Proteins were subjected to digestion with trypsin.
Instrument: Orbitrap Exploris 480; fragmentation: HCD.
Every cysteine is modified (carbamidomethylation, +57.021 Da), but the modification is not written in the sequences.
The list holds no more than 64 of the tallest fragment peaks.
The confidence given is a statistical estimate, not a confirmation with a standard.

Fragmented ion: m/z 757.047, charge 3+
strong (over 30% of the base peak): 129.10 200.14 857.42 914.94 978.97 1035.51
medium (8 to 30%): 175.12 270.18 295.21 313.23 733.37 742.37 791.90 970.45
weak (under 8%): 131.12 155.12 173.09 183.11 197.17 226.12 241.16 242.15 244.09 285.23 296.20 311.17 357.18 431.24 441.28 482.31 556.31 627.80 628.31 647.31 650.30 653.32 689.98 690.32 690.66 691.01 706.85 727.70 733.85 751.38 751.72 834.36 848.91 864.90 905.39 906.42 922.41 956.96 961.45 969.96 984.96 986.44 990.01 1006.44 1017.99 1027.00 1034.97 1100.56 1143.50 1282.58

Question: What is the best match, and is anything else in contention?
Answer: AKIQDMVAIRHTACNEQQR (99%)

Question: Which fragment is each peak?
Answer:
m/z 175.12: y1
m/z 431.24: y3
m/z 834.36: y6
m/z 905.39: y7
m/z 1006.44: y8
m/z 1143.50: y9
m/z 650.30: y10(2+)
m/z 706.85: y11(2+)
m/z 742.37: y12(2+)
m/z 791.90: y13(2+)
m/z 857.42: y14(2+)
m/z 914.94: y15(2+)
m/z 978.97: y16(2+)
m/z 1035.51: y17(2+)
m/z 733.37: y18(3+)
m/z 200.14: b2
m/z 313.23: b3
m/z 441.28: b4
m/z 556.31: b5
m/z 1282.58: y10-17
m/z 733.85: y12-17(2+)
m/z 848.91: y14-17(2+)
m/z 906.42: y15-17(2+)
m/z 969.96: y16-18(2+)
m/z 970.45: y16-17(2+)
m/z 1027.00: y17-17(2+)
m/z 183.11: b2-17
m/z 295.21: b3-18
m/z 296.20: b3-17
m/z 285.23: a3
m/z 751.38: precursor-17(3+)
m/z 173.09: internal TA
m/z 242.15: internal IQ
m/z 244.09: internal QD
m/z 357.18: internal IQD
m/z 751.72: precursor-17(3+) M+1